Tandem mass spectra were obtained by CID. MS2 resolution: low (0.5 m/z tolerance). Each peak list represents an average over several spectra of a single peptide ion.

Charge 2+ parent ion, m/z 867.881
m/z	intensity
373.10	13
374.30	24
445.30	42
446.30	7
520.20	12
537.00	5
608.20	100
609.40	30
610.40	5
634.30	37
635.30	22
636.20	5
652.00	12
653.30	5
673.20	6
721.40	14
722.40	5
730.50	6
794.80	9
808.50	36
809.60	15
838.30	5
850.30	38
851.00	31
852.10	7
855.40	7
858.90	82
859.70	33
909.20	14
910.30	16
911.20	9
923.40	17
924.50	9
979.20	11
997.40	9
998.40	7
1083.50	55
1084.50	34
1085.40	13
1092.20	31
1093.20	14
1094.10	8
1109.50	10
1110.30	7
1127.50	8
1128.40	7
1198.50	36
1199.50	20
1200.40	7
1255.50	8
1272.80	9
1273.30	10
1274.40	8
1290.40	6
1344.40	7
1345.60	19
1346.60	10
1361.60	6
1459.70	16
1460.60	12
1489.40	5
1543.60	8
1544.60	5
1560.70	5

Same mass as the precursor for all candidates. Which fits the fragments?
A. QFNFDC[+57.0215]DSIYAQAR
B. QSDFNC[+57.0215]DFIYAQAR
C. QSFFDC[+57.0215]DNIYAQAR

A (QFNFDC[+57.0215]DSIYAQAR).

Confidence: firm
Interpreted peaks:
373.10 b3-NH3
374.30 y3
445.30 y4
446.30 y4 isotope
520.20 b4-NH3
608.20 y5
634.30 b5-H2O
721.40 y6
722.40 y6 isotope
730.50 y12++
808.50 y7
809.60 y7 isotope
858.90 precursor-H2O++
910.30 b7-NH3
911.20 b7-NH3 isotope
923.40 y8
924.50 y8 isotope
997.40 b8-NH3
1083.50 y9
1084.50 y9 isotope
1109.50 b9-H2O
1110.30 b9-H2O isotope
1127.50 b9
1128.40 b9 isotope
1198.50 y10
1199.50 y10 isotope
1290.40 b10
1344.40 b11-NH3
1345.60 y11
1346.60 y11 isotope
1361.60 b11
1459.70 y12
1460.60 y12 isotope
1543.60 b13-NH3
1544.60 b13-NH3 isotope
1560.70 b13